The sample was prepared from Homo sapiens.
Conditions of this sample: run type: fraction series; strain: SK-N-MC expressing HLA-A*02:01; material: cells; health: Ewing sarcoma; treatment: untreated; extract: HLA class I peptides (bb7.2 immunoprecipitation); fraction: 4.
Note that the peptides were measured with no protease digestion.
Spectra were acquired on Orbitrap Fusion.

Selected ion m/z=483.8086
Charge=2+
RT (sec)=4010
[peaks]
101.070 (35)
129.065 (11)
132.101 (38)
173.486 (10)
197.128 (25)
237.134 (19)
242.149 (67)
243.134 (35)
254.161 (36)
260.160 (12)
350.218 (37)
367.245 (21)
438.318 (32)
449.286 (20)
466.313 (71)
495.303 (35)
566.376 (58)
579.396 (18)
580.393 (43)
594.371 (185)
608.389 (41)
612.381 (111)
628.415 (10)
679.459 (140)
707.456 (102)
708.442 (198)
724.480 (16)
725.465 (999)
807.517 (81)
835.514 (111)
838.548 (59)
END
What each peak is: 132.101: y1 +L, 260.160: y2 +Q, 628.415: y5 +RLV, 725.465: y6 +P, 838.548: y7 +I, 129.065: b2 +GA, 242.149: b3 +I, 495.303: b5 +PR, 608.389: b6 +L, 707.456: b7 +V, 835.514: b8 +Q, 243.134: y2-17, 708.442: y6-17, 101.070: a2, 580.393: a6, 679.459: a7, 807.517: a8, 254.161: internal-PR, 367.245: internal-IPR, 466.313: internal-PRLV, 594.371: internal-PRLVQ
Leading candidate: GAIPRLVQL
How sure: 99%
Also possible: none found
Elemental formula: C44H79N13O11
Monoisotopic mass: 965.6022 Da
Precursor mass error: +0.5 ppm
Intensity explained: 87%
Protein match: Catenin beta-1 (CTNNB1, P35222)
Taxon: Homo sapiens